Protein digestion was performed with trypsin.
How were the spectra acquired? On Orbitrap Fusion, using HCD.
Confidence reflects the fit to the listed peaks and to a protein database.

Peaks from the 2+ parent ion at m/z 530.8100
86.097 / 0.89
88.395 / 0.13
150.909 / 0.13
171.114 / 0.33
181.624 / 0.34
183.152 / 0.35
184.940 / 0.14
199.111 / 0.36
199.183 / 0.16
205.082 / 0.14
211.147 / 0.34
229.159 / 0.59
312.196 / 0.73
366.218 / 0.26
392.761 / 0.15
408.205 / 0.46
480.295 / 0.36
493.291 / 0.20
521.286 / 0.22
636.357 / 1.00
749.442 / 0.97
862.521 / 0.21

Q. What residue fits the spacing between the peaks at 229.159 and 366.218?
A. With a residue mass of 137.059, histidine (H) matches the gap of 137.059.

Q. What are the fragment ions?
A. 229.159 = y2+ +PL | 366.218 = y3+ +H | 636.357 = y7+ | 749.442 = y8+ +I | 862.521 = y9+ +I | 480.295 = y10++ +P | 199.111 = b2+ +TP | 312.196 = b3+ +I | 211.147 = y2-H2O+ | 171.114 = a2+ | 86.097 = imm. L/I

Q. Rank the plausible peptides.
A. {"TPIIGGGVHPL": "99%"}

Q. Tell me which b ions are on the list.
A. b2 and b3.

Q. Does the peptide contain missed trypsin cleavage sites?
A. The peptide contains none.

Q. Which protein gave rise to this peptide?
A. Exocyst subunit Exo70 family protein (AT9943_LOCUS22623, A0A7G2FNS0), residues 355 to 365; the same sequence is also encoded elsewhere (other genes: 5).